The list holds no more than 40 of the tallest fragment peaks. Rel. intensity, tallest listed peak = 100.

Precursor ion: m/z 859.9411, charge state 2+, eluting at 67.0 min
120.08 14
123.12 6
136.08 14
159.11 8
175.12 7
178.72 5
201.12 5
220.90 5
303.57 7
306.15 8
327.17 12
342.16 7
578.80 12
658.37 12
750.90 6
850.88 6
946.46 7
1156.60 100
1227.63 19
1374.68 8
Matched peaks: y1 +R at 175.12; y5 at 658.37; y7 +C(pam)N at 946.46; y9 +PL at 1156.60; y9^2+ at 578.80; y10 +A at 1227.63; y11 +F at 1374.68; b4-H2O at 327.17; a2 at 159.11; SAF internal at 306.15; immonium F at 120.08
Best candidate: SVSAFAPLC(pam)NPVLC(pam)R [90%]
Elemental formula: C75H123N21O21S2; Monoisotopic mass: 1717.8644 Da; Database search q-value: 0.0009; From protein: S-formylglutathione hydrolase (ESD, Q08E20); Protein's organism: Bos taurus; Measured neutral mass: 1717.868 Da

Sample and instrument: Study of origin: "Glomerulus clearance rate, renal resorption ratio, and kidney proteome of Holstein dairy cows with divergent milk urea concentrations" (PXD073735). Species: Bos taurus. Recorded for this sample: strain: German Holstein; material: kidney cortex and medulla; medium: total mixed ration, 15% crude protein. The proteins underwent trypsin digestion. Tandem mass spectra were obtained on Q Exactive HF.